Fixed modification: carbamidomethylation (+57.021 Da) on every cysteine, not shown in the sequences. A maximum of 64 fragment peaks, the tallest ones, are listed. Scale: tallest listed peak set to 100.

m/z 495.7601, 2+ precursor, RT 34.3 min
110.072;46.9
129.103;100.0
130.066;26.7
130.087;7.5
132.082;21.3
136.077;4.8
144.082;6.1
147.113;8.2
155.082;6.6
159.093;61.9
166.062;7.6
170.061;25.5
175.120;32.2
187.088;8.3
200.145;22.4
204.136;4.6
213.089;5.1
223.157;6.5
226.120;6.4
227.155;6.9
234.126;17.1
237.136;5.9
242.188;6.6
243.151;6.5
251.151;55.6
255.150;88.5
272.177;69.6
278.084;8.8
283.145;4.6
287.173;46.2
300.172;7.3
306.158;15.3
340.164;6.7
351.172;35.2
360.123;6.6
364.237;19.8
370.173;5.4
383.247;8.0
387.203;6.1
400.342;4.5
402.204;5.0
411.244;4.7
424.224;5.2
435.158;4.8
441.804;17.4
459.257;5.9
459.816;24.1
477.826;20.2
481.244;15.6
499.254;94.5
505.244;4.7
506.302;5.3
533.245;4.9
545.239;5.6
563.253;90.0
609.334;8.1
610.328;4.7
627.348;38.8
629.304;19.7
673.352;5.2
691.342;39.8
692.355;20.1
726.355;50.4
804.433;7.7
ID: WLKPDM[+15.9949]GK
Chance of being right: 0.99
PTMs: oxidation on M6
Chemical formula: C45H71N11O12S
Mass error: +5.3 ppm
Bond coverage: 6 of 7
From protein: Rabphilin-3A (RPH3A, Q9Y2J0)
Position in protein: 593-600
Taxon: Homo sapiens
Neutral mass: 989.506 Da
Order not shown by the fragments: P4-D5
Fragment assignments: 129.103 y1-H2O; 499.254 y5-CH4SO; 563.253 y5; 272.177 a2; 159.093 immonium W; 287.173 y3-CH4SO; 691.342 y6; 627.348 y6-CH4SO; 351.172 y3; 147.113 y1; 804.433 y7; 130.087 y1-NH3; 300.172 b2; 360.123 internal PDM[+15.9949]; 545.239 y5-H2O; 402.204 y4-CH4SO; 411.244 b3-NH3; 204.136 y2

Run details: Material from Homo sapiens was analysed. Fragmentation = HCD.